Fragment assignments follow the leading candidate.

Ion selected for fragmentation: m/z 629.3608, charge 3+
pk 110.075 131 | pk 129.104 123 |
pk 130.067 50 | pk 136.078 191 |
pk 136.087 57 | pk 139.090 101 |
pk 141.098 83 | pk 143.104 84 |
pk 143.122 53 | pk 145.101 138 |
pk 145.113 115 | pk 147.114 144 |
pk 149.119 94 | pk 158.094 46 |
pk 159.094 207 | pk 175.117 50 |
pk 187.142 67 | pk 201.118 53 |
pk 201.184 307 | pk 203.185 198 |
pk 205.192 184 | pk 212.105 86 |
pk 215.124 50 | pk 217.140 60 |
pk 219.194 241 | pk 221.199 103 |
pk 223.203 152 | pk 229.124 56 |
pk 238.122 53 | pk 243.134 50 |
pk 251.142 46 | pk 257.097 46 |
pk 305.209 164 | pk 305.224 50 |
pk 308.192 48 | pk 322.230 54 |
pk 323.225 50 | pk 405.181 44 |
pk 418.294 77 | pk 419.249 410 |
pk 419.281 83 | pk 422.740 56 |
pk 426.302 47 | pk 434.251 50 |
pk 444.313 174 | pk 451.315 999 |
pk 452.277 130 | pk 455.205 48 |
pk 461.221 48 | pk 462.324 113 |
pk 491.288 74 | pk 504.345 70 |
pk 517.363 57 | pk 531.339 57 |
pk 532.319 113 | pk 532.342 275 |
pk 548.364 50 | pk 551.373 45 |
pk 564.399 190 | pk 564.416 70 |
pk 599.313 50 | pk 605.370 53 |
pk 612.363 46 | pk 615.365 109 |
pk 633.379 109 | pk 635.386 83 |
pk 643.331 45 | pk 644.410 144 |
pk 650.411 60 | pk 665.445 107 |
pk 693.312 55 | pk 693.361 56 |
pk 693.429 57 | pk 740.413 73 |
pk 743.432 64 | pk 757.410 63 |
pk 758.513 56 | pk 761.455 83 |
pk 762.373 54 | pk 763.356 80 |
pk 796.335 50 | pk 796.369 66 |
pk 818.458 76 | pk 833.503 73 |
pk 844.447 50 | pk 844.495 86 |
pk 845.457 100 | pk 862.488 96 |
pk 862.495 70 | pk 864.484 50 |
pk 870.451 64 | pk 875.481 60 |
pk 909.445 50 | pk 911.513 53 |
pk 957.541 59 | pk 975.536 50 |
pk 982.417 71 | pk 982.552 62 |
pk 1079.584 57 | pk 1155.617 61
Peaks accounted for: 451.32 y1 | 564.40 y2 | 665.45 y3 | 911.51 y5 | 419.25 b1 | 532.34 b2 | 633.38 b3 | 761.46 b4 | 862.50 b5 | 615.37 b3-H2O | 743.43 b4-H2O | 844.50 b5-H2O | 845.46 b5-NH3 | 504.35 a2 | 305.21 tag ion
Best candidate: (+304.21)-NITQTLMDTLK(+304.21), probability 0.99
Modified residues: an iTRAQ 8-plex tag on the N-terminus and an iTRAQ 8-plex tag on K11
Mass error: -10.5 ppm
Bonds covered: 9 of 10
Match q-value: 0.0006
Order taken from the database: M7-D8

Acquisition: Organism of origin: Felis catus. Experimental condition: time: 7 days post-infection. The proteins were cleaved with trypsin. The instrument was TripleTOF 5600.